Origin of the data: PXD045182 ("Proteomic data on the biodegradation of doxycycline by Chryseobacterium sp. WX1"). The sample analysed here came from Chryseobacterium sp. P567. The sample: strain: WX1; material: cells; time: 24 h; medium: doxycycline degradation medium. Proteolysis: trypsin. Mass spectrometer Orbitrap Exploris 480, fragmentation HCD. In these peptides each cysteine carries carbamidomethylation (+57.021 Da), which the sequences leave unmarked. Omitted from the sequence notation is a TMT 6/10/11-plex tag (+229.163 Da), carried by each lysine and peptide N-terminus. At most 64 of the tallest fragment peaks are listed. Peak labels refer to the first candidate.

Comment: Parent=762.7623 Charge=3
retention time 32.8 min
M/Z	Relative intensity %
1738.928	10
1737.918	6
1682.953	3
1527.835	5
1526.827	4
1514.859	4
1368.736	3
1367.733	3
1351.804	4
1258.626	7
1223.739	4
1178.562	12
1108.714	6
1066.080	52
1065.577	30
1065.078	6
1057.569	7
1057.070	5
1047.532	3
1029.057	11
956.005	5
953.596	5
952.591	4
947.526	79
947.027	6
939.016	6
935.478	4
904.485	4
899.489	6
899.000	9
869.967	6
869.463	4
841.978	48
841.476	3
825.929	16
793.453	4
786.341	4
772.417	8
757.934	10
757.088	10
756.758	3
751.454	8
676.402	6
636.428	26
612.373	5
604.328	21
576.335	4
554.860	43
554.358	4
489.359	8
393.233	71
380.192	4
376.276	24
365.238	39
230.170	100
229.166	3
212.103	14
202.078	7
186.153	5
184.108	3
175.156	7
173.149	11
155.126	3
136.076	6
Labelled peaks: 136.076: immonium Y | 184.108: internal-PN-CO | 212.103: internal-PN | 230.170: tag ion | 365.238: a1 | 376.276: y1 | 380.192: internal-PNPA | 393.233: b1 | 489.359: y2 | 554.860: y5^2 | 576.335: a3 | 604.328: b3 | 612.373: y6^2 | 636.428: y3 | 676.402: y7^2 | 751.454: y4 | 756.758: precursor-H2O^3 | 757.088: precursor-NH3^3 | 757.934: y8^2 | 772.417: b5 | 793.453: y9^2 | 825.929: b10^2 | 841.978: y10^2 | 899.000: y11^2 | 935.478: b6 | 939.016: y12-NH3^2 | 947.526: y12^2 | 956.005: b12^2 | 1108.714: y5 | 1178.562: b8 | 1223.739: y6 | 1351.804: y7 | 1514.859: y8 | 1682.953: y10
Putative IDs: {"YPNPAYQDKDFLK": "99%"}
Formula: C99[13C]12H167N20[15N]3O28 | Theoretical neutral mass: 2285.2665 Da | Precursor mass error: -0.6 ppm | Matched intensity: 73% | Observed mass: 2285.265 Da